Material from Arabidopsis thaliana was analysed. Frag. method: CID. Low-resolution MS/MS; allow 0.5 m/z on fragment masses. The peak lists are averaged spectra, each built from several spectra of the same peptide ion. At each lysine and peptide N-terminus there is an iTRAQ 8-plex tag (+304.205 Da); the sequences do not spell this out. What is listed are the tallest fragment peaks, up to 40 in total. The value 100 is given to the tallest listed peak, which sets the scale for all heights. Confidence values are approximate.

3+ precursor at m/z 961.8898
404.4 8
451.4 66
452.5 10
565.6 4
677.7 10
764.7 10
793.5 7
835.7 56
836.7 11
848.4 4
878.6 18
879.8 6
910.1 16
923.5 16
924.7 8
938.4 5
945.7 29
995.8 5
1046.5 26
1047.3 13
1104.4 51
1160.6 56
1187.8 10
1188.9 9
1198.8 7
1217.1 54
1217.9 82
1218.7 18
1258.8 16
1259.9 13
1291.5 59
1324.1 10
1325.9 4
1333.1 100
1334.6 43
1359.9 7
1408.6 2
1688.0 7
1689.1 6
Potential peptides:
1) VFLVDPVLATGGTIMAAMDLLK - probable
Chemical formula: C118[13C]14H223N29[15N]2O35S2; Theoretical neutral mass: 2882.6475 Da; Cleavages seen: 13 of 21; From protein: Uracil phosphoribosyltransferase, chloroplastic (UPP, Q9M336); Protein positions: 207-228
Ion assignments: 404.4 is b1 | 451.4 is y1 | 452.5 is y1 isotope | 677.7 is y3 | 835.7 is b14-18^2+ | 878.6 is b5 | 879.8 is b5 isotope | 910.1 is b15^2+ | 923.5 is y5 | 924.7 is y5 isotope | 945.7 is b16^2+ | 1046.5 is b18^2+ | 1104.4 is b19^2+ | 1160.6 is b20^2+ | 1187.8 is b8 | 1188.9 is b8 isotope | 1217.1 is b21^2+ | 1258.8 is b9 | 1259.9 is b9 isotope | 1359.9 is b10 | 1688.0 is b14 | 1689.1 is b14 isotope